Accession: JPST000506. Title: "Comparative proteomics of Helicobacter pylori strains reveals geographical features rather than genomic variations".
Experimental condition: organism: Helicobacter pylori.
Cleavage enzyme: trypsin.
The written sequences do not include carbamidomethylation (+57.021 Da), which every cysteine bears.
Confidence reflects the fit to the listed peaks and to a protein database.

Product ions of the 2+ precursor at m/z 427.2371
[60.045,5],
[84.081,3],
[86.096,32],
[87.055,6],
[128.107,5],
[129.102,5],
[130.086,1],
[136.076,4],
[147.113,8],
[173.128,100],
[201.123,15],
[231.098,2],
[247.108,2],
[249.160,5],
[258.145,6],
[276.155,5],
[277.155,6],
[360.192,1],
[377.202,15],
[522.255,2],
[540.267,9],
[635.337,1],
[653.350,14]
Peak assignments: 60.045: a1 | 84.081: immonium K-NH3 | 86.096: immonium L/I | 129.102: y1-H2O | 130.086: y1-NH3 | 136.076: immonium Y | 147.113: y1 | 173.128: a2 | 201.123: b2 | 231.098: internal TE | 249.160: internal LY-CO | 258.145: y2-H2O | 276.155: y2 | 277.155: internal LY | 377.202: y3 | 522.255: y4-H2O | 540.267: y4 | 635.337: y5-H2O | 653.350: y5
Best hit: SILYTEK
Probability correct: 0.99
Could also be: none
Modified residues: none | Calculated mass: 852.4593 Da | Error: +0.4 ppm | Backbone bonds with an ion: 5 of 6 | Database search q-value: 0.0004 | Source protein: Large ribosomal subunit protein uL23 (rplW, P66119) | Taxon: Helicobacter pylori | Measured neutral mass: 852.460 Da | Stretches of unproven order: S1-I2